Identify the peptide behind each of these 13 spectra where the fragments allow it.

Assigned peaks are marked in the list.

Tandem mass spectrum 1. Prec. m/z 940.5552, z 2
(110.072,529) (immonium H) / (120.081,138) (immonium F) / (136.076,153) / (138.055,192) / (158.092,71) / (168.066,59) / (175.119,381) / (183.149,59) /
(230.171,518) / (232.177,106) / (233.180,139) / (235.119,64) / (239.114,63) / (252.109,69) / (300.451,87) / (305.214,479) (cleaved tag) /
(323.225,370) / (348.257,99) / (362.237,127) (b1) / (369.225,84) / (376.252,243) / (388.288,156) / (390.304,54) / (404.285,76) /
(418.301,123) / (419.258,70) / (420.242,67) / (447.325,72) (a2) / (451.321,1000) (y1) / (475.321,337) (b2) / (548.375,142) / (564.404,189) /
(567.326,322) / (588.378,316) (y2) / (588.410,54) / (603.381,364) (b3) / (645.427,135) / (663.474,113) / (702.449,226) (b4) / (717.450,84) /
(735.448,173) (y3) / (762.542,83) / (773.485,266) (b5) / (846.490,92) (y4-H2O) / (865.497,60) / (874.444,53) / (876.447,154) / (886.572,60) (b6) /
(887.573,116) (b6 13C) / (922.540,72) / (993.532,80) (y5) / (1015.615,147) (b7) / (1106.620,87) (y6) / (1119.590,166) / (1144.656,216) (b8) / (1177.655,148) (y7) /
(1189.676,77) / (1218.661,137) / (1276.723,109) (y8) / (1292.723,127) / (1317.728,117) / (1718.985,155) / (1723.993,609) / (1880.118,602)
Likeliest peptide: [+304.2071]-GLQVALEEFHK[+304.2071] as its M+1 isotope
Estimated confidence: almost certain

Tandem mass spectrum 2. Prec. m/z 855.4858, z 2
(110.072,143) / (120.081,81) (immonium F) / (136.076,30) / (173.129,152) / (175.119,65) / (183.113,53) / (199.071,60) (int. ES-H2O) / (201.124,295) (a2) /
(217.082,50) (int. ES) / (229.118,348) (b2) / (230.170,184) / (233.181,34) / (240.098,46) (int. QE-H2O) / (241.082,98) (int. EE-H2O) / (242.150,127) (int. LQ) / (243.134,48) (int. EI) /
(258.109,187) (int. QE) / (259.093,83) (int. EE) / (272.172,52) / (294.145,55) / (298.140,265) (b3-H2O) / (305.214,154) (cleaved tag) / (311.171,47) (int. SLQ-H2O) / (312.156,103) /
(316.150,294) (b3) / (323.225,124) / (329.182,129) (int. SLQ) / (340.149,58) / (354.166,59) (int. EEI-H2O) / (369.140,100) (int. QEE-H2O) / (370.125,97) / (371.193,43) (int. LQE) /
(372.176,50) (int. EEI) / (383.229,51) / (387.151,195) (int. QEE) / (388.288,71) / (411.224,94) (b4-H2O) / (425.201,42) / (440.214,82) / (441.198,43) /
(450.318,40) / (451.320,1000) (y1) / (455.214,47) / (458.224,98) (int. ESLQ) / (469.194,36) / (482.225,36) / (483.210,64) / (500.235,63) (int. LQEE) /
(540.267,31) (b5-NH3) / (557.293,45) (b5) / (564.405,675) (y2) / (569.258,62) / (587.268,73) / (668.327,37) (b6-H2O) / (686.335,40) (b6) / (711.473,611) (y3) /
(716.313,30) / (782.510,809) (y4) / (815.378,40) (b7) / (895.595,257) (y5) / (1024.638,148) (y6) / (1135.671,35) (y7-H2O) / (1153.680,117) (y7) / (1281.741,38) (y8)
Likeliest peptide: VESLQEEIAFLK[+304.2071]
Estimated confidence: almost certain

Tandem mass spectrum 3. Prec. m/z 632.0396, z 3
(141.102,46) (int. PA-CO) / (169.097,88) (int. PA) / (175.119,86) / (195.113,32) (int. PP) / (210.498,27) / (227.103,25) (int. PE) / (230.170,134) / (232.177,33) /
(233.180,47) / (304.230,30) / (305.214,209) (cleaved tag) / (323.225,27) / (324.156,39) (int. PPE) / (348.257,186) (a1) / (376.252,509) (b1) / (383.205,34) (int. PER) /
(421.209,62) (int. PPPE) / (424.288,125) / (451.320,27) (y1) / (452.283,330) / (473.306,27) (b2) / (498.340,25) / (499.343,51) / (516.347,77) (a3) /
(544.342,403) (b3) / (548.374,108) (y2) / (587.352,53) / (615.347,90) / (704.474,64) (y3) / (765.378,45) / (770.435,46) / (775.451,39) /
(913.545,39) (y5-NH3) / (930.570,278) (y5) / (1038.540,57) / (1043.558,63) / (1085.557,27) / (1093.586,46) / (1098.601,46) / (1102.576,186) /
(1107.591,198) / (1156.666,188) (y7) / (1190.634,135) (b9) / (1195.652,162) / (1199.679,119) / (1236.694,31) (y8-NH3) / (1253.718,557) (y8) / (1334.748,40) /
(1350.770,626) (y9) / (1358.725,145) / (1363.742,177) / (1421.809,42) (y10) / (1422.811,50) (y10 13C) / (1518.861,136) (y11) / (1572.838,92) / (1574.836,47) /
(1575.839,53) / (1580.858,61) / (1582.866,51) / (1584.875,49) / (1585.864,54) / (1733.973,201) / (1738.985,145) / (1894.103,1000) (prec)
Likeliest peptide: [+304.2071]-APAPPPEPERPK[+304.2071]
Estimated confidence: almost certain

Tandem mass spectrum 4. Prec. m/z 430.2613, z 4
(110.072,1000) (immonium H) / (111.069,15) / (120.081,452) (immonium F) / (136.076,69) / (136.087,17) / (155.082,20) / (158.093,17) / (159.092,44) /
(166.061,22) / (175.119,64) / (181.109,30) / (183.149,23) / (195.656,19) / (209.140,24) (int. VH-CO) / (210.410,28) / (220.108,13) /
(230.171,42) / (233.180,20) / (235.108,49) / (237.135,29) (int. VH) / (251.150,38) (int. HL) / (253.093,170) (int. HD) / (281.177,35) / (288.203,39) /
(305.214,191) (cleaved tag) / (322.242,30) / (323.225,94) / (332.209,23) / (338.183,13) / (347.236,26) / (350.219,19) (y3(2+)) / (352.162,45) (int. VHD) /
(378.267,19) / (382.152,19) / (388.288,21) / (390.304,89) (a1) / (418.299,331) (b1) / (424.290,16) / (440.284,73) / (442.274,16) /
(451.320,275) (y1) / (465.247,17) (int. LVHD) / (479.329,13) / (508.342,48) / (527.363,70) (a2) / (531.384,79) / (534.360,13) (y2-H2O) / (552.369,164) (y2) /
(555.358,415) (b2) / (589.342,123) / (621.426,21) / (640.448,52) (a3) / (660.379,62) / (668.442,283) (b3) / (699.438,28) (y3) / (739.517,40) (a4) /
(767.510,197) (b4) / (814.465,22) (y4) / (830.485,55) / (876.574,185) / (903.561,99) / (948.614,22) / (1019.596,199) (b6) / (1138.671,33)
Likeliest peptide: [+304.2071]-LHLVHDFTK[+304.2071]
Estimated confidence: almost certain

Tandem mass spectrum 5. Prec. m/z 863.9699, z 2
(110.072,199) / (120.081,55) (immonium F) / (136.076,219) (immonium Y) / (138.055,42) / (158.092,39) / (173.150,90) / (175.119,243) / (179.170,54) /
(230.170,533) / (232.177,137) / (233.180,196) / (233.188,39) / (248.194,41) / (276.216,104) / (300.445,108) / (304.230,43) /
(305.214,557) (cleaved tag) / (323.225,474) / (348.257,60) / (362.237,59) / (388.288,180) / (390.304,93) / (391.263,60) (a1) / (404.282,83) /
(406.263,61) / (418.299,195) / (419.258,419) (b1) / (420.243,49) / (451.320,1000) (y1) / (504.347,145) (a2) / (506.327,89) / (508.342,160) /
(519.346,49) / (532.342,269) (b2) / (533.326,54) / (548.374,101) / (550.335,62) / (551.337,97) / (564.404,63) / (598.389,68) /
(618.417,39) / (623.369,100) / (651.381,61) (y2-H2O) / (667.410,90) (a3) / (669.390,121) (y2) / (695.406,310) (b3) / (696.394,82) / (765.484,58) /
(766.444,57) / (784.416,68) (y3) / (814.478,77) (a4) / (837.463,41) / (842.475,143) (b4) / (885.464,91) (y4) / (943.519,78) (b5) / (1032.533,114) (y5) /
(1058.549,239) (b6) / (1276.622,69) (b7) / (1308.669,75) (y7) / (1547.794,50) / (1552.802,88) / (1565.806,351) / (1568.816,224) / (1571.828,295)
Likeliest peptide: [+304.2071]-NLYFTDW[+31.9898]K[+304.2071]
Estimated confidence: highly likely

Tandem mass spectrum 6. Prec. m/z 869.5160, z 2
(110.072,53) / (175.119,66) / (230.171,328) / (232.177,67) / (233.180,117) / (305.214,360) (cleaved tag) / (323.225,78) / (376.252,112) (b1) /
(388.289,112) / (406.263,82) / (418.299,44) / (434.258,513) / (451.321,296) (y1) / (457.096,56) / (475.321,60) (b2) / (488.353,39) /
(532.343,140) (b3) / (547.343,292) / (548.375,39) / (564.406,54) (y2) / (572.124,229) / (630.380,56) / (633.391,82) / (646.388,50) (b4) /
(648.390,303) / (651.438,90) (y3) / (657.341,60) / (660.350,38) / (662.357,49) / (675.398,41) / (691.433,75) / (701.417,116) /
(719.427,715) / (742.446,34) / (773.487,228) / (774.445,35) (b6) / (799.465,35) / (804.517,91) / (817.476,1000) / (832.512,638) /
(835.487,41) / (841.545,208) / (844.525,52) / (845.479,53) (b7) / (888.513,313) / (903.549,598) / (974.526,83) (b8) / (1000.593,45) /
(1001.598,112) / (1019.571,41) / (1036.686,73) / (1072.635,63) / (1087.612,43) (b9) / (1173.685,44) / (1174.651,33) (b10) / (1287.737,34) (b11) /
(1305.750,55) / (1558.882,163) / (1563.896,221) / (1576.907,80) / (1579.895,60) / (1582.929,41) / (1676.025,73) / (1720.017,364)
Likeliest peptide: [+304.2071]-AVGNGAAEISLK[+304.2071]
Estimated confidence: highly likely

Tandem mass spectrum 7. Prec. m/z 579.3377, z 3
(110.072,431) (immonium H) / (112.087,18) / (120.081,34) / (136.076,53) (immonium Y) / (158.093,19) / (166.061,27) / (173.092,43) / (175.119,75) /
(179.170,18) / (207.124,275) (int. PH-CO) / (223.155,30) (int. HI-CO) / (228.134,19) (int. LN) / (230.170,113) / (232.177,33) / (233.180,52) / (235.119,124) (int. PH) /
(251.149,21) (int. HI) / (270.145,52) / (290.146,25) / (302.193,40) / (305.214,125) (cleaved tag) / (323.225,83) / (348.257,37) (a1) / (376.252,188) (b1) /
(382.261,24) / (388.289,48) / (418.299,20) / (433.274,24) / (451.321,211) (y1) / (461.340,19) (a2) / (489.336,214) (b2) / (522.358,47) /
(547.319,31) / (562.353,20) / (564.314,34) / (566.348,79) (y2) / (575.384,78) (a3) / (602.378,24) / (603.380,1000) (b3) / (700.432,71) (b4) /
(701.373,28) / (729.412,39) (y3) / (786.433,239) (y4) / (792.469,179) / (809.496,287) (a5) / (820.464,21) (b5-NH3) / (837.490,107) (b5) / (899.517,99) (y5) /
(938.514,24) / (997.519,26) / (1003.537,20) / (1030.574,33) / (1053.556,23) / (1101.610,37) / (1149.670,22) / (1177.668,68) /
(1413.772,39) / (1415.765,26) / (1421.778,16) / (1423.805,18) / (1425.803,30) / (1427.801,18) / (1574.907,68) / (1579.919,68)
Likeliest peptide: [+304.2071]-ALNPHIGYDK[+304.2071]
Estimated confidence: almost certain

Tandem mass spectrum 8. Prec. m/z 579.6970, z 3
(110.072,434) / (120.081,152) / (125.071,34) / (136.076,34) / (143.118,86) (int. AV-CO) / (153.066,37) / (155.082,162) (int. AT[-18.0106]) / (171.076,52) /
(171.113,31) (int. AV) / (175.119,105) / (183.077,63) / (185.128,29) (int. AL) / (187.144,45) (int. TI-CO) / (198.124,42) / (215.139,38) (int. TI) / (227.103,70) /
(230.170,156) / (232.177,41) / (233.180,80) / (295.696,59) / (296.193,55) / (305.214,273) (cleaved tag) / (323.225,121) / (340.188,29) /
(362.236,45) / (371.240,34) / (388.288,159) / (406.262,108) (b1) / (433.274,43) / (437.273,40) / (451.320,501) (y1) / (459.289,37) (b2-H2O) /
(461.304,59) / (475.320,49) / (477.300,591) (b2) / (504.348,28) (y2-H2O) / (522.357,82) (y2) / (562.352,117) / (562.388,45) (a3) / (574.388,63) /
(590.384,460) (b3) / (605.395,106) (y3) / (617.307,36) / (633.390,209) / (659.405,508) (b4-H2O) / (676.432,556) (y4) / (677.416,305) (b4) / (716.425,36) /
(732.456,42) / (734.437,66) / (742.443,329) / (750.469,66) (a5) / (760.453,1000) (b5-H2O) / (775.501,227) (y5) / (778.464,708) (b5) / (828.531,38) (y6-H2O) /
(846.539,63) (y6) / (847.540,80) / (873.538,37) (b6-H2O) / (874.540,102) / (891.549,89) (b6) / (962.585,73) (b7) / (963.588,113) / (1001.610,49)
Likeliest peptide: [+304.2071]-TALSTIAVAT[-18.0106]AK[+304.2071]
Estimated confidence: highly likely

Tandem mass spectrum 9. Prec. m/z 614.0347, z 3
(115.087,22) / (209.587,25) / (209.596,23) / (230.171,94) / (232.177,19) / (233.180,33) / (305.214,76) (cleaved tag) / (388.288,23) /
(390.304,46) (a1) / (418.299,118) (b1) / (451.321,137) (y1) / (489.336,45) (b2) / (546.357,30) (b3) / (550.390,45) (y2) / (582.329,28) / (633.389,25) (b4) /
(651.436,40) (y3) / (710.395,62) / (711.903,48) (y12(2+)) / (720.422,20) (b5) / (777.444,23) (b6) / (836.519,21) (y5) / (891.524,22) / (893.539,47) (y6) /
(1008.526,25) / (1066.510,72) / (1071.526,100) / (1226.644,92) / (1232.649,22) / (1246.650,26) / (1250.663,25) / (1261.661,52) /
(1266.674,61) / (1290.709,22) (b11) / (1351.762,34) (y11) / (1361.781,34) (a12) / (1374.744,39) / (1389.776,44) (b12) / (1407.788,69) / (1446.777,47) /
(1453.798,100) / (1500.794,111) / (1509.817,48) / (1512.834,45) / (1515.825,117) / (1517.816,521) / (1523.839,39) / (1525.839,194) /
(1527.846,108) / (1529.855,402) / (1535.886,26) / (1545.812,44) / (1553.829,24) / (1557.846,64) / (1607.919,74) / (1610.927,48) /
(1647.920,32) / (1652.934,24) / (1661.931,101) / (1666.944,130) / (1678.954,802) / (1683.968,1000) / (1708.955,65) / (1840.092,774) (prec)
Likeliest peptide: [+304.2071]-LAGSSGR[+14.0157]GGQTVK[+304.2071]
Estimated confidence: about even

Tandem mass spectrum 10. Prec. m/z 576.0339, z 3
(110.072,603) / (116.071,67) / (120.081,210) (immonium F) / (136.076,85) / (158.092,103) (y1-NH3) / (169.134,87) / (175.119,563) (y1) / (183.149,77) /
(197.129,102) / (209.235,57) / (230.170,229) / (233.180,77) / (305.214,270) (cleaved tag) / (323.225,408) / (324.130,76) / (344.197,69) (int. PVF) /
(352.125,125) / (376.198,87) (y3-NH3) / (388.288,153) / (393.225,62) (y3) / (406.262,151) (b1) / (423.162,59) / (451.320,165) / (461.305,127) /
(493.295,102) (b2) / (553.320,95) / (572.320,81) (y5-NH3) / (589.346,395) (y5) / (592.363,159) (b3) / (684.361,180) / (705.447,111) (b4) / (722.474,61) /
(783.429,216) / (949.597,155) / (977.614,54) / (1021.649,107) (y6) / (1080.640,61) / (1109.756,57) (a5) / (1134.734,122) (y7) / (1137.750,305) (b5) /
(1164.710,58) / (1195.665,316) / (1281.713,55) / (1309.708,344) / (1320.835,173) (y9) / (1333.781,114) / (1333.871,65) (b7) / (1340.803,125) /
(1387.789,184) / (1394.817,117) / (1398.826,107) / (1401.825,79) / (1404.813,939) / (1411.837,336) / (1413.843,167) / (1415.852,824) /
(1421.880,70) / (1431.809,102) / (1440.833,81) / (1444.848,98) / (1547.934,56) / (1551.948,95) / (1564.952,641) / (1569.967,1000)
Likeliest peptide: [+304.2071]-TSVLK[+304.2071]PVFAR
Estimated confidence: almost certain

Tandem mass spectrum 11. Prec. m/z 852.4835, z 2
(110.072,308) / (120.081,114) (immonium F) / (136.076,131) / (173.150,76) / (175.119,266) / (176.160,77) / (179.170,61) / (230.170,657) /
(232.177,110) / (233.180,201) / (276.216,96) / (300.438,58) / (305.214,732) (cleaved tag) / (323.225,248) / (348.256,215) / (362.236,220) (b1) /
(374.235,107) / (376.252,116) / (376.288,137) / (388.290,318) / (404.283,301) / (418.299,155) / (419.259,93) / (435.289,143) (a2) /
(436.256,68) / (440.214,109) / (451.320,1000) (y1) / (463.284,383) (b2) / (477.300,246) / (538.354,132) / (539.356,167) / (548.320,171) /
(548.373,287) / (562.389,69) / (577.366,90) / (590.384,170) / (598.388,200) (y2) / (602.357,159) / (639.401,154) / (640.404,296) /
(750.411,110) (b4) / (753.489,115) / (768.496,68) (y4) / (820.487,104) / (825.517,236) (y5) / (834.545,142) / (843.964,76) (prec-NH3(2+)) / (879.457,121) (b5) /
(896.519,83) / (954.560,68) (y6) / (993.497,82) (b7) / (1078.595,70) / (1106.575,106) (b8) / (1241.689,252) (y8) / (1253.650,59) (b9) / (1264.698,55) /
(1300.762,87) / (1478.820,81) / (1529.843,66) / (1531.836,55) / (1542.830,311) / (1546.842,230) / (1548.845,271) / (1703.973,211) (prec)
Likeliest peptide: [+304.2071]-GTPW[+3.9949]EGGLFK[+304.2071]
Estimated confidence: highly likely

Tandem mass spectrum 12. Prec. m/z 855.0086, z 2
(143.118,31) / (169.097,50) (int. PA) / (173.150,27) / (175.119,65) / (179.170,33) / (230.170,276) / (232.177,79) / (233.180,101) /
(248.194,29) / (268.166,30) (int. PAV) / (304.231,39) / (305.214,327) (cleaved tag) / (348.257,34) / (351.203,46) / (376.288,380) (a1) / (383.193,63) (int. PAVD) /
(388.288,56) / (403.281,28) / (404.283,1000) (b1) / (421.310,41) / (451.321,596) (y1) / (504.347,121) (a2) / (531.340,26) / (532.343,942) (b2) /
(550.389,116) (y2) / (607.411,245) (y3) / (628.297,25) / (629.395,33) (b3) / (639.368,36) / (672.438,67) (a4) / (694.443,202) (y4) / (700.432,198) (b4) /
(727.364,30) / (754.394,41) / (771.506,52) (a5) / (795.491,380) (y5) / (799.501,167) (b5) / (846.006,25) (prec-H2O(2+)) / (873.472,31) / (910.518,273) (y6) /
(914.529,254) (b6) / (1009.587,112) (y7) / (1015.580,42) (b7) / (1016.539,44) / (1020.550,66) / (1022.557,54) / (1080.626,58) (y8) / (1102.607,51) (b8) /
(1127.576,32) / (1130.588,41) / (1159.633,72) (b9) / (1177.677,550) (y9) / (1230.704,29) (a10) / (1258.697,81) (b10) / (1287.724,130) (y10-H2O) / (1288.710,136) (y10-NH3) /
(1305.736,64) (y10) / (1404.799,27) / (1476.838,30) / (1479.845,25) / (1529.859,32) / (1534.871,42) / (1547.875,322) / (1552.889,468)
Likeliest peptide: [+304.2071]-VQPAVDTSGVK[+304.2071]
Estimated confidence: almost certain

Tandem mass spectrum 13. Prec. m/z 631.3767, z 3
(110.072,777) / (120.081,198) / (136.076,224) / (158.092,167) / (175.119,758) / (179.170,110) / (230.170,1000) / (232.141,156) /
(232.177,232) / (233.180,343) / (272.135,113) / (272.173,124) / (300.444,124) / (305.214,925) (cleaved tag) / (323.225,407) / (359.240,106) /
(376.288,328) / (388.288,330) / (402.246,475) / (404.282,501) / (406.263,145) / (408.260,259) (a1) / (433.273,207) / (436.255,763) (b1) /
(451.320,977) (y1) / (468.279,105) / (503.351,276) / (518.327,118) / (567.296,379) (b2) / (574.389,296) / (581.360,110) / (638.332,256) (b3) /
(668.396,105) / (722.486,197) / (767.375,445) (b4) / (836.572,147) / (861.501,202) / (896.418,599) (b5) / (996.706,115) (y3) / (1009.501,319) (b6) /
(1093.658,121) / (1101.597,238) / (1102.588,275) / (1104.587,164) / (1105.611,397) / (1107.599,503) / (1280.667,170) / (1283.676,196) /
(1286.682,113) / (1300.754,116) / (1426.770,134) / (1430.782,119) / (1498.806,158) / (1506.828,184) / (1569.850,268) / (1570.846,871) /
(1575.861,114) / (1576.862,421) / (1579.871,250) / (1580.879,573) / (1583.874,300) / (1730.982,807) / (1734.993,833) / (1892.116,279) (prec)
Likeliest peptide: [+304.2071]-MMAEELK[+304.2071]K[+304.2071]
Estimated confidence: almost certain

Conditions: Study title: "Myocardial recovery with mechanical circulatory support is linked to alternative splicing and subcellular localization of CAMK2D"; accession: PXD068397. The sample derives from Homo sapiens. The sample was digested using trypsin. Analysis was carried out on Q Exactive HF-X. Fragment m/z values are singly charged equivalents where a charge could be assigned, and as recorded otherwise.